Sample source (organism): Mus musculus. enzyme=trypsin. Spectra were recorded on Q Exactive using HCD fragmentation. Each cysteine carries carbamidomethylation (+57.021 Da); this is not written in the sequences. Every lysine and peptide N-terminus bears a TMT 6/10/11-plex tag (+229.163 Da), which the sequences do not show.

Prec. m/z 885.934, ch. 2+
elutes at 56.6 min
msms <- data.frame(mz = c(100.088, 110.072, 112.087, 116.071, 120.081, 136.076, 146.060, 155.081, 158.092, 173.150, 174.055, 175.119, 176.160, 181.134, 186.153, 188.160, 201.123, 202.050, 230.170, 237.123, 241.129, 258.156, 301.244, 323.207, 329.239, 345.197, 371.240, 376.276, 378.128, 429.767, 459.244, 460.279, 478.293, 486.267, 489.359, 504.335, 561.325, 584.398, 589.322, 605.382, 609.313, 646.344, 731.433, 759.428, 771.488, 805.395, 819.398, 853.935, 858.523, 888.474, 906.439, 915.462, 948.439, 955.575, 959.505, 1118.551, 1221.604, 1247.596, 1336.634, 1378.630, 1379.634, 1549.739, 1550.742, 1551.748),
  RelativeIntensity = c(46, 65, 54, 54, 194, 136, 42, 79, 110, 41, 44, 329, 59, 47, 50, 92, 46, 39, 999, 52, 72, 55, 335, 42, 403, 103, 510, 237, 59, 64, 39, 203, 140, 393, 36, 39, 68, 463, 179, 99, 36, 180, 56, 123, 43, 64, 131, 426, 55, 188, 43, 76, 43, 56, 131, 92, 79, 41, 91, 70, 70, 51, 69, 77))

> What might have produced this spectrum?
1. VMEGLEAFDDLM(+15.99)R - 0.99

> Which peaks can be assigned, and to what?
112.087 = Imm-R-NH3, 120.081 = Imm-F, 158.092 = y1-NH3, 175.119 = y1, 230.170 = cleaved tag, 258.156 = y2-CH4SO, 301.244 = a1, 329.239 = b1, 371.240 = y3-CH4SO, 378.128 = int. FDD, 460.279 = b2, 486.267 = y4-CH4SO, 561.325 = a3, 589.322 = b3, 646.344 = b4, 731.433 = a5, 759.428 = b5, 819.398 = y7-CH4SO, 853.935 = p-CH4SO²⁺, 888.474 = b6, 948.439 = y8-CH4SO, 959.505 = b7, 1118.551 = y10-CH4SO, 1221.604 = b9, 1247.596 = y11-CH4SO, 1336.634 = b10, 1378.630 = y12-CH4SO, 1379.634 = y12-CH4SO iso1

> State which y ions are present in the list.
y1.

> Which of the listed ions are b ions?
b1, b2, b3, b4, b5, b6, b7, b9 and b10.

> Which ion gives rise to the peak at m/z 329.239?
The ion observed at m/z 329.239 is b1. It represents the first residue (V), charge 1+.

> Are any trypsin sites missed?
The peptide contains none.